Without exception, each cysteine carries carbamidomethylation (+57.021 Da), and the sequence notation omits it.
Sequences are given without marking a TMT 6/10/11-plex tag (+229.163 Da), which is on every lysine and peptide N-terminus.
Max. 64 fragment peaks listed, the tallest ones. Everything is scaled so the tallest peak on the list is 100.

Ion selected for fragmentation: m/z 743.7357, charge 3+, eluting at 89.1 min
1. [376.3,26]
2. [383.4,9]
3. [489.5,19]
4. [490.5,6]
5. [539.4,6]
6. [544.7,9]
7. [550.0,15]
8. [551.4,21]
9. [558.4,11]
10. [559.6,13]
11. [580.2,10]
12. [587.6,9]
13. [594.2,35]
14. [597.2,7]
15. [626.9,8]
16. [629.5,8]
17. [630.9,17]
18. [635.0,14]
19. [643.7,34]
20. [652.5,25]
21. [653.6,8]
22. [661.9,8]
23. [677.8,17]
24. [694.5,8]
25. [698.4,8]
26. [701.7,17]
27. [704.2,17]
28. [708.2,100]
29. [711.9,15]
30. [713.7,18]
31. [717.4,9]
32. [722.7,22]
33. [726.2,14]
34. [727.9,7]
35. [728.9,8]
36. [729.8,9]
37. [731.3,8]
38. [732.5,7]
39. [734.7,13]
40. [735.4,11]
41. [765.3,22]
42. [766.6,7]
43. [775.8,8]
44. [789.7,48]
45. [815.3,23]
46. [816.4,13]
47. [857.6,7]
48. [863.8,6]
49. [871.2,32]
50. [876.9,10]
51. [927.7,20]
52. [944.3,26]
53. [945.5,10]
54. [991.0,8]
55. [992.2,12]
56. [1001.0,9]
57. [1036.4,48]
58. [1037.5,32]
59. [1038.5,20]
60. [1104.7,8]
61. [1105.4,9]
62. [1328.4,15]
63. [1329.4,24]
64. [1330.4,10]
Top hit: LCRPCQAAVEYYIK
Posterior probability: 0.99
Error: +0.0 ppm; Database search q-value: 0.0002; Protein: Transmembrane protein 201 (TMEM201, Q5SNT2); Position in protein: 163-176; Organism: Homo sapiens; Neutral mass: 2228.185 Da; Order not shown by the fragments: R3-A8
Identified fragments: 376.3 = y1, 489.5 = y2, 490.5 = y2 isotope, 594.2 = b8++, 643.7 = b9++, 652.5 = y3, 653.6 = y3 isotope, 708.2 = b10++, 789.7 = b11++, 815.3 = y4, 816.4 = y4 isotope, 863.8 = y12++, 871.2 = b12++, 927.7 = b13++, 944.3 = y13++

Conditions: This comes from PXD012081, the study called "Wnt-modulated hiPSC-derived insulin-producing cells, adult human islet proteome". Organism(s): Homo sapiens. Sample conditions: run type: fraction series; material: hiPSC-derived pancreatic endocrine cells and adult pancreatic islets (mixed in TMT pool); extract: basic pH reversed-phase peptide fraction. Proteins were proteolysed with trypsin. Instrument: Orbitrap Fusion, CID. Fragments were measured at unit resolution, so match them within 0.5 m/z.